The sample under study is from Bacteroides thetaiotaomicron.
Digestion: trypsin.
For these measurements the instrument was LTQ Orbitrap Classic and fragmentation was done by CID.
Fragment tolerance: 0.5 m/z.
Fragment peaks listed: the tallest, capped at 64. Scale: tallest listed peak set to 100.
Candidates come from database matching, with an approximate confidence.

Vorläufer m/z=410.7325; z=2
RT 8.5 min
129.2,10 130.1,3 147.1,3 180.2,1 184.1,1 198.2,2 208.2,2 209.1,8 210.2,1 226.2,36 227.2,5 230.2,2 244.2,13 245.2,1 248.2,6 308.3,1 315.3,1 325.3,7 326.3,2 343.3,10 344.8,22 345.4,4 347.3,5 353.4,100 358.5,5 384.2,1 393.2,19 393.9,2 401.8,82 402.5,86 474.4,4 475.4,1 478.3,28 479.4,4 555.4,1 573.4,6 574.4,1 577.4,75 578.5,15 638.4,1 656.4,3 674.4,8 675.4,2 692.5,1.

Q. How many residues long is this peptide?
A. The peptide has 7 residues.

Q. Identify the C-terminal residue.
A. Lysine [K].

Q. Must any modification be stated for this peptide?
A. Yes. The peptide carries the following: oxidation on M5.

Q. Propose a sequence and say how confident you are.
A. KTISM(ox)PK (prob. 0.95)

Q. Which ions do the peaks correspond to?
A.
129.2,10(y(1)-H2O) 130.1,3(?) 147.1,3(y(1)) 180.2,1(?) 184.1,1(?) 198.2,2(?) 208.2,2(?) 209.1,8(?) 210.2,1(?) 226.2,36(y(2)-H2O) 227.2,5(?) 230.2,2(b(2)) 244.2,13(y(2)) 245.2,1(?) 248.2,6(?) 308.3,1(?) 315.3,1(?) 325.3,7(b(3)-H2O) 326.3,2(?) 343.3,10(b(3)) 344.8,22(?) 345.4,4(?) 347.3,5(?) 353.4,100(?) 358.5,5(?) 384.2,1(?) 393.2,19(?) 393.9,2(?) 401.8,82(parent-H2O²⁺) 402.5,86(?) 474.4,4(?) 475.4,1(?) 478.3,28(y(4)) 479.4,4(y(4) 13C) 555.4,1(?) 573.4,6(y(5)-H2O) 574.4,1(?) 577.4,75(b(5)) 578.5,15(b(5) 13C) 638.4,1(?) 656.4,3(b(6)-H2O) 674.4,8(b(6)) 675.4,2(?) 692.5,1(?).

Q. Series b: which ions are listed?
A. b2, b3, b5 and b6.

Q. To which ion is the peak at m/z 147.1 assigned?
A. Identity of m/z 147.1: y(1) - the last residue (K), charge 1+.

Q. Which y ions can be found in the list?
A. y1, y2 and y4.

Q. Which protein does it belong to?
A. DUF4988 domain-containing protein (GAN93_26310, A0A7J5J9U7), residues 134 to 140.